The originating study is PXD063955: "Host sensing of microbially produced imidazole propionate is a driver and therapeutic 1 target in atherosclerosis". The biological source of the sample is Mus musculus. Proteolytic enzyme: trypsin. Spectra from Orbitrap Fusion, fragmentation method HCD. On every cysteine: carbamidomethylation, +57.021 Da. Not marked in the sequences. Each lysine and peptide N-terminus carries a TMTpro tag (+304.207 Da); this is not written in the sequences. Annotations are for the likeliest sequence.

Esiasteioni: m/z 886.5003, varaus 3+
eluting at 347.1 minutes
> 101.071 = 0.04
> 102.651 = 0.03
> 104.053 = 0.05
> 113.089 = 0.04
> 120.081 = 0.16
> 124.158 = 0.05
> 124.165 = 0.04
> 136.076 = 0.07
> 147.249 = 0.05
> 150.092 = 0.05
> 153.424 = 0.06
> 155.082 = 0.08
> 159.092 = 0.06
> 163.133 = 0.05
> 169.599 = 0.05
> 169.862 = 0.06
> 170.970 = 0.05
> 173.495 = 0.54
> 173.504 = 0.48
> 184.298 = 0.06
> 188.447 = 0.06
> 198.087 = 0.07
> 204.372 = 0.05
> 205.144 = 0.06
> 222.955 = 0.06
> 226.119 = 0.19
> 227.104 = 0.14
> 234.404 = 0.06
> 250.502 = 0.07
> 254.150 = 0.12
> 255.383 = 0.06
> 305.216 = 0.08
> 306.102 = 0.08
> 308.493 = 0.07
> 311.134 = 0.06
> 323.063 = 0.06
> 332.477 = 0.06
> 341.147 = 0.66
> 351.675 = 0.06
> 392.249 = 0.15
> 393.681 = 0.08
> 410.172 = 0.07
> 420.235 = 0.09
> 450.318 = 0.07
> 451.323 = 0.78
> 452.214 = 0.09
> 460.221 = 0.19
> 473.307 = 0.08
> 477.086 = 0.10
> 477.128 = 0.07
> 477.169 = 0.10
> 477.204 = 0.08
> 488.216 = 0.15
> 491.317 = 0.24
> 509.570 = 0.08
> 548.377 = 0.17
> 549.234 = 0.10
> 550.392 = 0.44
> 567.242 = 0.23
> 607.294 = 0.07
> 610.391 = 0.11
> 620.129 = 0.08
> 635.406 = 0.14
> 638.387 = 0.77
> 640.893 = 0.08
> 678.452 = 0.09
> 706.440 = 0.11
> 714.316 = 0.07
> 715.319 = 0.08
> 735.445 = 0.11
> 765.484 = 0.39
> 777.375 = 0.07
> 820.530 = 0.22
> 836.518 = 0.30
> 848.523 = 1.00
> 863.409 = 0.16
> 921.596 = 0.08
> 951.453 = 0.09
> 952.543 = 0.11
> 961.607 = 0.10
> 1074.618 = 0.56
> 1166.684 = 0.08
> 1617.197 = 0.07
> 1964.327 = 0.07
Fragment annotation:
m/z 848.523: b5
m/z 451.323: y1
m/z 638.387: b3
m/z 341.147: PQD internal
m/z 1074.618: b7
m/z 550.392: y2
m/z 765.484: y4
m/z 836.518: y5
m/z 491.317: b2
m/z 567.242: PEPQD internal
m/z 820.530: a5
m/z 226.119: PQ internal
m/z 120.081: imm(F)
m/z 488.216: PQDF internal
m/z 392.249: b1
m/z 227.104: PE internal
m/z 610.391: a3
m/z 735.445: b4
m/z 452.214: PEPQ internal
m/z 678.452: y3
m/z 305.216: whole tag
m/z 473.307: b2-H2O
m/z 410.172: DFF internal
m/z 714.316: PEPQDF internal
m/z 101.071: imm(Q)
Best match: SVFPLPEPQDFFLASQVK (confidence 99%)
Mods: only the fixed ones; Elemental formula: C114[13C]14H195N23[15N]4O33; Precursor error: +1.1 ppm; Cleavages seen: 11 of 17; Source protein: Formin-1 (Fmn1, Q05860); Residues: 1292-1309; Organism: Mus musculus; Neutral mass: 2656.479 Da; Residues whose order the peaks leave open: P6-E7, P8-L13